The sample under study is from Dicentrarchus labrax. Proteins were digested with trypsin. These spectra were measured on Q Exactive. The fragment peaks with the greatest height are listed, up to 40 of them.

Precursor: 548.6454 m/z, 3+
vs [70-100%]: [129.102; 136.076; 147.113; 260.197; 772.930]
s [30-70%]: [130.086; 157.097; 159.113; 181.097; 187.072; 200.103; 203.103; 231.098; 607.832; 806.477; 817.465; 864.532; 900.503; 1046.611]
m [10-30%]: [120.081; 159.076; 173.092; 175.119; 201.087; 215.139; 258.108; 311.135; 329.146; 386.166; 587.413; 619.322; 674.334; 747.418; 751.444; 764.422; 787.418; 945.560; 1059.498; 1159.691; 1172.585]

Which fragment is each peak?
147.113 → y1 +K
260.197 → y2 +L
587.413 → y5 +TLL
817.465 → y7 +DD
945.560 → y8 +K
1046.611 → y9 +T
1159.691 → y10 +I
772.930 → y14^2
157.097 → b2 +VG
130.086 → y1-NH3
764.422 → y14-NH3^2
129.102 → a2
159.076 → int(GE-CO)
173.092 → int(EA-CO)
187.072 → int(GE)
200.103 → int(AQ)
201.087 → int(EA)
215.139 → int(IT)
258.108 → int(GEA)
311.135 → int(EAQ-H2O)
329.146 → int(EAQ)
386.166 → int(GEAQ)

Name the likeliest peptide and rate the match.
VGEAQITKDDTLLLK
Posterior probability: 99%
Alternatives: none close

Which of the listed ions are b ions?
b2.

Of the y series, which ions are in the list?
y1, y2, y5, y7, y8, y9, y10 and y14.

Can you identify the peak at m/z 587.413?
Peak m/z 587.413 -> y5: the last 5 residues (TLLLK), charge 1+.